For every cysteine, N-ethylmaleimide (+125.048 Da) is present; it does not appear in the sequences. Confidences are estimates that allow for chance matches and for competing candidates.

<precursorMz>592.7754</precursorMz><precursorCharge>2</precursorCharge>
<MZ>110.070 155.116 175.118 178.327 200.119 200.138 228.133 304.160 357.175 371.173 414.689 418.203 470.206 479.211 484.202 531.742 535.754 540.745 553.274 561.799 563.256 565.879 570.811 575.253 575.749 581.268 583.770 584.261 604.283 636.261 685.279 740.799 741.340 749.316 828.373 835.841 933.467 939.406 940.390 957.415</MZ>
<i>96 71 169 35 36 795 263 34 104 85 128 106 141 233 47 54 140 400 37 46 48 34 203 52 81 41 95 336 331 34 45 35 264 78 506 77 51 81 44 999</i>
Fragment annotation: 957.415: y7+; 200.138: a2+; 828.373: y6+; 584.261: prec-NH3++; 604.283: y4+; 741.340: y5+; 228.133: b2+; 479.211: y7++; 175.118: y1+; 470.206: y7-H2O++; 535.754: y8++; 414.689: y6++; 418.203: y3+; 357.175: b3+; 110.070: imm(H); 583.770: prec-H2O++; 371.173: y5++; 939.406: y7-H2O+; 563.256: b5-H2O+; 940.390: y7-NH3+; 581.268: b5+; 553.274: a5+; 304.160: y2+
Match: NIESHWNER [confident]
Formula: C50H73N17O17
Calculated mass: 1183.5370 Da
Error: -0.7 ppm
Share of listed intensity explained: 79%
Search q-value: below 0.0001
Cleavage: one end was not made by the enzyme
Order not fixed by the main ion series: none

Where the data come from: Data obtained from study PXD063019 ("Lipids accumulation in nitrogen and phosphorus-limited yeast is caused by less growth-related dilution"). Species in the dataset: Yarrowia lipolytica and Rhodotorula toruloides. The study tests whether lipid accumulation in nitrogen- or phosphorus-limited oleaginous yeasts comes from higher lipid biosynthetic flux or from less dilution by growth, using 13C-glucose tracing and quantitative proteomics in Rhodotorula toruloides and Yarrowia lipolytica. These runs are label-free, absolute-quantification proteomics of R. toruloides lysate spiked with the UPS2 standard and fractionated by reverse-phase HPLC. Experimental condition: strain: IFO0880; material: cells; method: label-free data-dependent acquisition, Orbitrap Fusion Lumos. Protease: trypsin. Fragment ions were generated by HCD.